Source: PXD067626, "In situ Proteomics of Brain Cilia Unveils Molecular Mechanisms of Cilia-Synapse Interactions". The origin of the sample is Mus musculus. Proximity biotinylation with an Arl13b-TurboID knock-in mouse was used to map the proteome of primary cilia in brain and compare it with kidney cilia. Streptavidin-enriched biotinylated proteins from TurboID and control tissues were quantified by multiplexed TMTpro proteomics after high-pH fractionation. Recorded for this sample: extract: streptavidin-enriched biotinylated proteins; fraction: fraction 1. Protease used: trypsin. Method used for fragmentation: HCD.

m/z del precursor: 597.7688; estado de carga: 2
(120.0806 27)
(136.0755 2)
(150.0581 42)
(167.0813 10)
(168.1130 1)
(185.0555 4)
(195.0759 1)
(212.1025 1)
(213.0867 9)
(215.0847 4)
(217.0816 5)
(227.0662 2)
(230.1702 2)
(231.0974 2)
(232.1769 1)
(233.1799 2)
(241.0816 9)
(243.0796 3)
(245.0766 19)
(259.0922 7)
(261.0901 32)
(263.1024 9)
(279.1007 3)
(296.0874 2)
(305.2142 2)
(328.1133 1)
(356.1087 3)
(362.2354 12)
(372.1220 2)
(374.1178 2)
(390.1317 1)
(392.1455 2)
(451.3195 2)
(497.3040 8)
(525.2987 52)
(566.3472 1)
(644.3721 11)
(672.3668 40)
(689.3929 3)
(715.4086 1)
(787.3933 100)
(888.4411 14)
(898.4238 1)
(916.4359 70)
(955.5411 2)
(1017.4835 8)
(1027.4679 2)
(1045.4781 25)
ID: (tmtpro)-GYFDEEM
Posterior probability: 99%
Precursor error: -0.4 ppm | Matched intensity: 90% | Bonds covered: 6 of 6 | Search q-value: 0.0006 | Peptide ends: one end was not made by the enzyme | Stretches of unproven order: none
Fragment matches:
| m/z | ion |
|---|---|
| 120.0806 | imm F |
| 136.0755 | imm Y |
| 150.0581 | y(1) |
| 217.0816 | int DE-28 |
| 227.0662 | int DE-18 |
| 231.0974 | int EE-28 |
| 241.0816 | int EE-18 |
| 245.0766 | int DE |
| 259.0922 | int EE |
| 261.0901 | y(2)-18 |
| 263.1024 | int FD |
| 279.1007 | y(2) |
| 305.2142 | tag ion |
| 356.1087 | int DEE-18 |
| 362.2354 | b(1) |
| 374.1178 | int DEE |
| 390.1317 | y(3)-18 |
| 392.1455 | int FDE |
| 497.3040 | a(2) |
| 525.2987 | b(2) |
| 644.3721 | a(3) |
| 672.3668 | b(3) |
| 787.3933 | b(4) |
| 888.4411 | a(5) |
| 898.4238 | b(5)-18 |
| 916.4359 | b(5) |
| 1017.4835 | a(6) |
| 1027.4679 | b(6)-18 |
| 1045.4781 | b(6) |